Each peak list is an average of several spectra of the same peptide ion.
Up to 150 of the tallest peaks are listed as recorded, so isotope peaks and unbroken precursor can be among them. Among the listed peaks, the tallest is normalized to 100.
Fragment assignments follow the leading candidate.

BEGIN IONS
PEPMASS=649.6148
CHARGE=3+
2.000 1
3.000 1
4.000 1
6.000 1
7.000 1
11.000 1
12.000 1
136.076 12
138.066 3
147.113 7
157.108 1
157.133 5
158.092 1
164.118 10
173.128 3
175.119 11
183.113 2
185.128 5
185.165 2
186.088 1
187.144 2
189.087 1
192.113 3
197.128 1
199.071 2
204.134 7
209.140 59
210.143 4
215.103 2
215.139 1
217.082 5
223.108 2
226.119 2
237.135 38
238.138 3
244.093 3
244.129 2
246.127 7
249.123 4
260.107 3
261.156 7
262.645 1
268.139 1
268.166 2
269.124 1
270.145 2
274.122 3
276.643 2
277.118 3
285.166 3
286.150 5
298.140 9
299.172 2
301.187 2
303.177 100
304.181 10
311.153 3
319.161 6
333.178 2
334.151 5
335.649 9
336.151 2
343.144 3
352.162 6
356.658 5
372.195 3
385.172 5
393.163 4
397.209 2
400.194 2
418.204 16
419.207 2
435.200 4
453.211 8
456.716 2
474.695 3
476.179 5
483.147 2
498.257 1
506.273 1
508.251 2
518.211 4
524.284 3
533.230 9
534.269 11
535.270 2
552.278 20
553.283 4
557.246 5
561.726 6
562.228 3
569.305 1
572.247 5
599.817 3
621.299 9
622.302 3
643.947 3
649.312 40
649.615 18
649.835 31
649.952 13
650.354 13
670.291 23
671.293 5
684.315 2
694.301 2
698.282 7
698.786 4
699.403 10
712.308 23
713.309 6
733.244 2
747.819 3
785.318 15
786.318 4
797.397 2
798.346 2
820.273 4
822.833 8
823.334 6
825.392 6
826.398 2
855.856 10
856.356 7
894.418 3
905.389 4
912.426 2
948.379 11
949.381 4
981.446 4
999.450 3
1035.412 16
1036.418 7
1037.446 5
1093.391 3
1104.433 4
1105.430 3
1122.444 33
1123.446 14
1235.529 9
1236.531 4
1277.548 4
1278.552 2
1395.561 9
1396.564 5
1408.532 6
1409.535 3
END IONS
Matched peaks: 175.12 y1 | 303.18 y2 | 418.20 y3 | 533.23 y4 | 670.29 y5 | 335.65 y5 2+ | 785.32 y6 | 393.16 y6 2+ | 948.38 y7 | 474.70 y7 2+ | 1035.41 y8 | 518.21 y8 2+ | 1122.44 y9 | 561.73 y9 2+ | 1235.53 y10 | 1395.56 y11 | 698.28 y11 2+ | 747.82 y12 2+ | 798.35 y13 2+ | 855.86 y14 2+ | 905.39 y15 2+ | 237.14 b2 | 352.16 b3 | 453.21 b4 | 552.28 b5 | 276.64 b5 2+ | 712.31 b6 | 356.66 b6 2+ | 825.39 b7 | 912.43 b8 | 456.72 b8 2+ | 999.45 b9 | 1277.55 b11 | 822.83 b14 2+ | 157.11 y1-H2O | 158.09 y1-NH3 | 285.17 y2-H2O | 286.15 y2-NH3 | 400.19 y3-H2O | 1104.43 y9-H2O | 334.15 b3-H2O | 435.20 b4-H2O | 534.27 b5-H2O | 694.30 b6-H2O | 894.42 b8-H2O | 981.45 b9-H2O | 209.14 a2 | 524.28 a5 | 684.32 a6 | 797.40 a7 | 649.62 p 3+ | 189.09 int DT-CO | 199.07 int DT-H2O | 215.10 int VD | 217.08 int DT | 244.09 int N(deam)Q | 246.13 int C(cam)I-CO | 260.11 int VC(cam) | 274.12 int C(cam)I | 476.18 int DTVC(cam) | 483.15 int DHDN(deam) | 136.08 imm(Y) | 210.14 a2 13C | 238.14 b2 13C | 304.18 y2 13C | 336.15 y5 2+ 13C | 419.21 y3 13C | 535.27 b5-H2O 13C | 553.28 b5 13C | 562.23 y9 2+ 13C | 649.95 p 3+ 13C | 671.29 y5 13C | 698.79 y11 2+ 13C | 713.31 b6 13C | 786.32 y6 13C | 823.33 b14 2+ 13C | 826.40 b7 13C | 856.36 y14 2+ 13C | 949.38 y7 13C | 1036.42 y8 13C | 1105.43 y9-H2O 13C | 1123.45 y9 13C | 1236.53 y10 13C | 1278.55 b11 13C | 1396.56 y11 13C
Suggested sequence: HVDTVC(cam)ISSYDHDN(deam)QR (prob. 0.99)
Chemical formula: C79H119N25O31S; Theoretical neutral mass: 1945.8225 Da; Bonds covered: 15 of 15; Stretches of unproven order: none

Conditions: The biological source of the sample is Escherichia coli. The method of fragmentation was HCD.